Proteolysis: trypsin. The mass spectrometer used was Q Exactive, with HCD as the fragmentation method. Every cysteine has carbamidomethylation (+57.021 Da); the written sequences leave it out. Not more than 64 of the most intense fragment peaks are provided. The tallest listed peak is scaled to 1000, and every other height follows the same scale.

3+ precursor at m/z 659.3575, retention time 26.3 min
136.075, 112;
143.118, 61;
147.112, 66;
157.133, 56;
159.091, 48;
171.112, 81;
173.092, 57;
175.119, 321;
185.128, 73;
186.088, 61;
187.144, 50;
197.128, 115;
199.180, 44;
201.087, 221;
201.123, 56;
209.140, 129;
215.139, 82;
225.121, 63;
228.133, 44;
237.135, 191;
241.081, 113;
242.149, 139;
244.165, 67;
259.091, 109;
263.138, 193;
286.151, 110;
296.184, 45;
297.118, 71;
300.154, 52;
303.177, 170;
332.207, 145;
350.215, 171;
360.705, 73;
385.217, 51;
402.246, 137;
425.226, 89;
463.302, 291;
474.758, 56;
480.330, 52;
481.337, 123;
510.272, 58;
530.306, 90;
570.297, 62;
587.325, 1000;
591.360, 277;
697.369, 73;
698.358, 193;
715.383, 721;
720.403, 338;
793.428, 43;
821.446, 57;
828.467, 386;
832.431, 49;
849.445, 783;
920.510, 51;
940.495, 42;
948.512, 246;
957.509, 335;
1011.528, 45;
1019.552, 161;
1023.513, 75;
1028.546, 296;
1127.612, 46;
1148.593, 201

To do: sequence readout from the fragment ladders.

For the precursor at m/z 659.3575 in charge state 3+, the neutral mass is 1975.051 Da.

For the y series, read from the C-terminus and start from water plus a proton (19.018):
y1 175.119: +156.101 = R
y2 303.177: +128.058 = Q
y3 402.246: +99.069 = V
y4 530.306: +128.060 = Q
y5 587.325: +57.019 = G
y6 715.383: +128.058 = Q
y7 828.467: +113.084 = L/I
y8 957.509: +129.042 = E
y9 1028.546: +71.037 = A
y10 1127.612: +99.066 = V
Step from the final y ion to the whole peptide (MH+): 848.45 = a gap, left open

b series read N-terminus first; origin at a proton (1.007):
b2 237.135: +236.128 = possibly H + V (order not shown)
b3 350.215: +113.080 = L/I
b4 463.302: +113.087 = L/I
b5 591.360: +128.058 = Q
b6 720.403: +129.043 = E
b7 849.445: +129.042 = E
b8 948.512: +99.067 = V
b9 1019.552: +71.040 = A
b10 1148.593: +129.041 = E

Sequence with mass gaps: [236.128]LLQEEVAELQGQVQR. Each L may be isoleucine.

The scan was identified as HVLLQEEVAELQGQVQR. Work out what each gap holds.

236.128: HV, 236.127 by calculation
Calculated mass 1975.049 Da; observed 1975.051 Da.

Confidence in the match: very high, 99%
Peak annotations: 587.325 [y5]; 849.445 [b7]; 715.383 [y6]; 828.467 [y7]; 720.403 [b6]; 957.509 [y8]; 175.119 [y1]; 1028.546 [y9]; 463.302 [b4]; 591.360 [b5]; 948.512 [b8]; 201.087 [AE internal]; 1148.593 [b10]; 698.358 [y6-NH3]; 237.135 [b2]; 350.215 [b3]; 303.177 [y2]; 1019.552 [b9]; 332.207 [b3-H2O]; 242.149 [LQ internal]; 402.246 [y3]; 209.140 [a2]; 241.081 [EE-H2O internal]; 286.151 [y2-NH3]; 259.091 [EE internal]; 530.306 [y4]; 425.226 [b7 2+]; 171.112 [VA internal]; 360.705 [b6 2+]; 570.297 [y5-NH3]; 143.118 [VA-CO internal]; 186.088 [QG internal]; 821.446 [a7]; 173.092 [AE-CO internal]; 474.758 [b8 2+]; 300.154 [EVA internal]; 385.217 [y3-NH3]; 1127.612 [y10]; 1011.528 [y9-NH3]; 296.184 [b5 2+]; 228.133 [QV internal]